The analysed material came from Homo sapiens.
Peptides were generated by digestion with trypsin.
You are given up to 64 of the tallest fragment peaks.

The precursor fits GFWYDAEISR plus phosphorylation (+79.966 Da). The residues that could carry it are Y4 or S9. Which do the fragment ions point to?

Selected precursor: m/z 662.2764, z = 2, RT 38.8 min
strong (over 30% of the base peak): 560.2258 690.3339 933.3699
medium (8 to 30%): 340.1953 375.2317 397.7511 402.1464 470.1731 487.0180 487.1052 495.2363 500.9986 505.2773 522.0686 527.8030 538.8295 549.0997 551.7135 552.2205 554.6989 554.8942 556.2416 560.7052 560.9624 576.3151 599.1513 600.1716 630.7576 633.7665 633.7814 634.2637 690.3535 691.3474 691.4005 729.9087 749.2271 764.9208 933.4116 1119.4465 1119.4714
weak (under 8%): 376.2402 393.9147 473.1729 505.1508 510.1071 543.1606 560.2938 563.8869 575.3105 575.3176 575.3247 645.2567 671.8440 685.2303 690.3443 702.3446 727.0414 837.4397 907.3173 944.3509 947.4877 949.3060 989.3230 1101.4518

y3 at 375.2317, y5 at 575.3176 and b5 at 749.2271: consistent with Y4, not with S9. Modification site Y4, peptide GFWY[Phospho]DAEISR.

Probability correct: 99%
Matched peaks: 375.2317 (y3 +ISR), 575.3176 (y5 +AE), 690.3443 (y6 +D), 933.3699 (y7 +Y[Phospho]), 1119.4465 (y8 +W), 560.2258 (y8^2+), 633.7665 (y9^2+ +F), 749.2271 (b5), 949.3060 (b7 +AE), 1101.4518 (y8-18), 551.7135 (y8-17^2+), 552.2205 (y8-17^2+ isotope), 634.2637 (y9^2+ isotope)